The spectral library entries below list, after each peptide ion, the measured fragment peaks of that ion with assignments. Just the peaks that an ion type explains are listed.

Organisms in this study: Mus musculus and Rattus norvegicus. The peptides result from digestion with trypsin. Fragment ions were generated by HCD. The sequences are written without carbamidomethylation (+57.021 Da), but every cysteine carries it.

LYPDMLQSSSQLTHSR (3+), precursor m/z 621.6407
101.07	126	imm Q
104.05	61	imm M
110.07	141	imm H
136.08	999	imm Y
175.12	280	y1+
185.09	85	internal PD-CO
213.09	365	internal PD
215.14	64	internal LT
216.10	86	internal QS
242.15	62	internal LQ
249.16	737	a2+
262.15	141	y2+
277.15	124	b2+
344.13	345	internal PDM
399.21	152	y3+
457.22	110	internal PDML
500.26	287	y4+
529.59	224	y14+++
557.27	93	y10-NH3++
585.26	91	internal PDMLQ
613.34	151	y5+
687.84	141	y12++
741.40	80	y6+
745.36	122	y13++
793.88	331	y14++
828.44	143	y7+
915.47	210	y8+
1002.49	329	y9+
1130.55	247	y10+
1243.64	61	y11+
Chance of being right: 0.99